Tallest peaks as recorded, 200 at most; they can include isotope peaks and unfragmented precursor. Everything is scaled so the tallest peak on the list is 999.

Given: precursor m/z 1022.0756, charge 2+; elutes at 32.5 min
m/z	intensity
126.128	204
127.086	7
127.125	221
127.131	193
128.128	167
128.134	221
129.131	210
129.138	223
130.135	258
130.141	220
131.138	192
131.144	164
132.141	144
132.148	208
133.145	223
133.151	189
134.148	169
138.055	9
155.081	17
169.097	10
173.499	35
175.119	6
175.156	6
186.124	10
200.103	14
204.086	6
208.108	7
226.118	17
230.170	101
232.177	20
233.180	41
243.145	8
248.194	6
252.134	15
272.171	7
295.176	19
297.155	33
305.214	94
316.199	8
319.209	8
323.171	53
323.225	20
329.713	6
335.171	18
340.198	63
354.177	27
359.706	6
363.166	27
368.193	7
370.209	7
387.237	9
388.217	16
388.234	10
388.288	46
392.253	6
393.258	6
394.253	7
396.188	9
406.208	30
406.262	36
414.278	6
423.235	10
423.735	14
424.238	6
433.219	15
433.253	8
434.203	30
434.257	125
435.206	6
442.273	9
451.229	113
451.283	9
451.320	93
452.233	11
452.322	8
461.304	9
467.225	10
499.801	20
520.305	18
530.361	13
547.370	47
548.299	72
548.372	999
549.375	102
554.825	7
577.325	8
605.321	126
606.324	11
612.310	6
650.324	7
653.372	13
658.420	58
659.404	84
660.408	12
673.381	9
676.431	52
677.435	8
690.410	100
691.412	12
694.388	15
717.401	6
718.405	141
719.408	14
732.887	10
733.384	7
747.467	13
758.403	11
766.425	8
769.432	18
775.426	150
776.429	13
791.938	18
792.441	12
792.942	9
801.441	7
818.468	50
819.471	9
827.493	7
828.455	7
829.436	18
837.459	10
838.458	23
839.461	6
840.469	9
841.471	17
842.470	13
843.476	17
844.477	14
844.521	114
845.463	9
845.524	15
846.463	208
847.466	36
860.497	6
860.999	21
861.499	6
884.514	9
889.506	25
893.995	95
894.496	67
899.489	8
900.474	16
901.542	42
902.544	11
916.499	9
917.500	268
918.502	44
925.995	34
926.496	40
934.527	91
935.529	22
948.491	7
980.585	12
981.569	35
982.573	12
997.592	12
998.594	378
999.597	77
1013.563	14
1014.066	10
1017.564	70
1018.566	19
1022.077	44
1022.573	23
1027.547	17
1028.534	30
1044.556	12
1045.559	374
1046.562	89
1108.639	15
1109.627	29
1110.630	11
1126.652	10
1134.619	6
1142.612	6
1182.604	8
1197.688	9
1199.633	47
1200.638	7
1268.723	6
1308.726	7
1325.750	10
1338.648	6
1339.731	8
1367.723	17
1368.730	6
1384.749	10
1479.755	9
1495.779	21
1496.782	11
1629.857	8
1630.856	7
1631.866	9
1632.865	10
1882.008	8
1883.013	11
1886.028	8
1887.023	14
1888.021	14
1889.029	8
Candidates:
- (+304.21)-ENGLGAAQPGPAQPK(+304.21) (almost certain, 99%)
Modifications: a TMTpro tag on the N-terminus and a TMTpro tag on K15 | Formula: C77[13C]14H149N21[15N]4O27 | Monoisotopic mass: 2042.1406 Da | Explained intensity: 84% | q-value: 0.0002 | Order taken from the database: none
Ion assignments: 451.320 [y1]; 548.372 [y2]; 676.431 [y3]; 747.467 [y4]; 844.521 [y5]; 901.542 [y6]; 998.594 [y7]; 499.801 [y7++]; 1126.652 [y8]; 1197.688 [y9]; 1268.723 [y10]; 1325.750 [y11]; 434.257 [b1]; 548.299 [b2]; 605.321 [b3]; 718.405 [b4]; 775.426 [b5]; 846.463 [b6]; 917.500 [b7]; 1045.559 [b8]; 1142.612 [b9]; 1199.633 [b10]; 1367.723 [b12]; 1495.779 [b13]; 530.361 [y2-H2O]; 658.420 [y3-H2O]; 659.404 [y3-NH3]; 827.493 [y5-NH3]; 884.514 [y6-NH3]; 981.569 [y7-NH3]; 1109.627 [y8-NH3]; 1308.726 [y11-NH3]; 758.403 [b5-NH3]; 828.455 [b6-H2O]; 829.436 [b6-NH3]; 899.489 [b7-H2O]; 900.474 [b7-NH3]; 1027.547 [b8-H2O]; 1028.534 [b8-NH3]; 1182.604 [b10-NH3]; 406.262 [a1]; 520.305 [a2]; 577.325 [a3]; 690.410 [a4]; 818.468 [a6]; 889.506 [a7]; 1017.564 [a8]; 1339.731 [a12]; 1013.563 [p-NH3++]; 1022.077 [p++]; 127.086 [int PG-CO]; 155.081 [int PG]; 169.097 [int PA]; 200.103 [int AQ]; 226.118 [int QP]; 252.134 [int PGP]; 297.155 [int AQP]; 323.171 [int PGPA]; 354.177 [int AQPG]; 368.193 [int AAQP]; 451.229 [int PGPAQ]; 305.214 [tag ion]; 126.128 [reporter]; 127.125 [reporter]; 127.131 [reporter]; 128.128 [reporter]; 128.134 [reporter]; 129.131 [reporter]; 129.138 [reporter]; 130.135 [reporter]; 130.141 [reporter]; 131.138 [reporter]; 131.144 [reporter]; 132.141 [reporter]; 132.148 [reporter]; 133.145 [reporter]; 133.151 [reporter]; 134.148 [reporter]; 452.233 [int PGPAQ M+1]; 452.322 [y1 M+1]; 549.375 [y2 M+1]; 606.324 [b3 M+1]; 660.408 [y3-NH3 M+1]; 677.435 [y3 M+1]; 691.412 [a4 M+1]; 719.408 [b4 M+1]; 776.429 [b5 M+1]; 819.471 [a6 M+1]; 845.524 [y5 M+1]; 847.466 [b6 M+1]; 902.544 [y6 M+1]; 918.502 [b7 M+1]; 982.573 [y7-NH3 M+1]; 999.597 [y7 M+1]; 1014.066 [p-NH3++ M+1]; 1018.566 [a8 M+1]; 1022.573 [p++ M+1]; 1046.562 [b8 M+1]; 1110.630 [y8-NH3 M+1]; 1200.638 [b10 M+1]; 1368.730 [b12 M+1]; 1496.782 [b13 M+1]

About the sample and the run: Sample origin: Rattus norvegicus. Sample conditions: material: whole brain. The digesting enzyme was trypsin. Which instrument and fragmentation? Orbitrap Fusion and HCD.